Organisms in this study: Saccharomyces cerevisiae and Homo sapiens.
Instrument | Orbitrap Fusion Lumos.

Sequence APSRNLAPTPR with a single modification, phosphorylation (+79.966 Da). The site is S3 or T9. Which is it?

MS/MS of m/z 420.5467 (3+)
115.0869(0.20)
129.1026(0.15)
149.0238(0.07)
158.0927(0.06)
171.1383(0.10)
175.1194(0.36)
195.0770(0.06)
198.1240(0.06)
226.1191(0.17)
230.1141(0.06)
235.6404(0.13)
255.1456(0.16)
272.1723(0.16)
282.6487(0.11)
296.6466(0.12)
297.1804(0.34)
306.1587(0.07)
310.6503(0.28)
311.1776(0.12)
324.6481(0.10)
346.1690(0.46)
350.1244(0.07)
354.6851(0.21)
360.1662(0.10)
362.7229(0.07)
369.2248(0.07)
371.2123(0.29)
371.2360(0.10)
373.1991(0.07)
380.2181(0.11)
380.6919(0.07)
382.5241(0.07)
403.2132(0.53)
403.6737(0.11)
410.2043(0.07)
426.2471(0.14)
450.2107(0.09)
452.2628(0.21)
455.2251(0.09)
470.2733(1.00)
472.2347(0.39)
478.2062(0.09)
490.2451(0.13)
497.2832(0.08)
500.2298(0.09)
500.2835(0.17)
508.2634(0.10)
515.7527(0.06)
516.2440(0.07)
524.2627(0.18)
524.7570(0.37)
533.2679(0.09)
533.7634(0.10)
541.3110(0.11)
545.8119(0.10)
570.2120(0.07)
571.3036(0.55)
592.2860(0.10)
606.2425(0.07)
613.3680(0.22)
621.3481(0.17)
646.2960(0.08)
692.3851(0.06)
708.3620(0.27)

The fragment evidence, y4(2+) at 235.6404, y4 at 470.2733 and y5 at 541.3110, agrees with S3 but not with T9. S3 carries the modification: APS(ph)RNLAPTPR.

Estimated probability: 99%
Interpreted peaks:
* 158.0927 = y1-17
* 175.1194 = y1
* 235.6404 = y4(2+)
* 255.1456 = y2-17
* 272.1723 = y2
* 311.1776 = b6-98(2+)
* 360.1662 = b6(2+)
* 452.2628 = y4-18
* 470.2733 = y4
* 497.2832 = y9-98(2+)
* 508.2634 = b5-98
* 541.3110 = y5
* 545.8119 = y10-98(2+)
* 606.2425 = b5
* 621.3481 = b6-98
* 692.3851 = b7-98